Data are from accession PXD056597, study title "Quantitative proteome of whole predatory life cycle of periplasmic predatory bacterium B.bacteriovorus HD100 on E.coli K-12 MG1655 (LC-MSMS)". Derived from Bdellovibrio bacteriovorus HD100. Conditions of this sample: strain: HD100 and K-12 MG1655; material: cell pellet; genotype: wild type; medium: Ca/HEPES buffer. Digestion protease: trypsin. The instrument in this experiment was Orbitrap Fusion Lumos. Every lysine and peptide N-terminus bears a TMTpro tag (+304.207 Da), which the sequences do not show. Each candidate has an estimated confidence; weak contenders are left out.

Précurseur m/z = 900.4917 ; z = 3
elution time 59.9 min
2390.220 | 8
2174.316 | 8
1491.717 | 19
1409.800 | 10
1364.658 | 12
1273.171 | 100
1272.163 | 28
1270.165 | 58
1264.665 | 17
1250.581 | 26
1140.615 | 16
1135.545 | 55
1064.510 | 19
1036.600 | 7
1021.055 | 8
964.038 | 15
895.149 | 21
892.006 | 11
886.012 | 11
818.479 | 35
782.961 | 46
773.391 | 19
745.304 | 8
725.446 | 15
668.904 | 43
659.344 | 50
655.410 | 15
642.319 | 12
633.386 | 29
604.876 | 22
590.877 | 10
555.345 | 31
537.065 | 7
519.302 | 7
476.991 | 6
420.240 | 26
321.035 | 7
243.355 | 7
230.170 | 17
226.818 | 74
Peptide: DIKGSVGAIDAYQNPGSATAR
Reliability: firm, 99%
Error: -0.1 ppm
Cleavages seen: 10 of 20
From protein: Fimbrial assembly protein (pilQ, Q6MPI6)
Taxon: Bdellovibrio bacteriovorus
Measured neutral mass: 2698.453 Da
Stretches of unproven order: I2-S5, Y12-Q13, P15-R21
Fragment annotation: {"b1": 420.240, "b5(2+)": 555.345, "b6(2+)": 604.876, "b7(2+)": 633.386, "y7-17": 642.319, "y7": 659.344, "b8(2+)": 668.904, "b9(2+)": 725.446, "y8": 773.391, "b10(2+)": 782.961, "b11(2+)": 818.479, "b13(2+)": 964.038, "b14(2+)": 1021.055, "y10": 1064.510, "y11": 1135.545, "y20(2+)": 1140.615, "y12": 1250.581, "y15": 1491.717}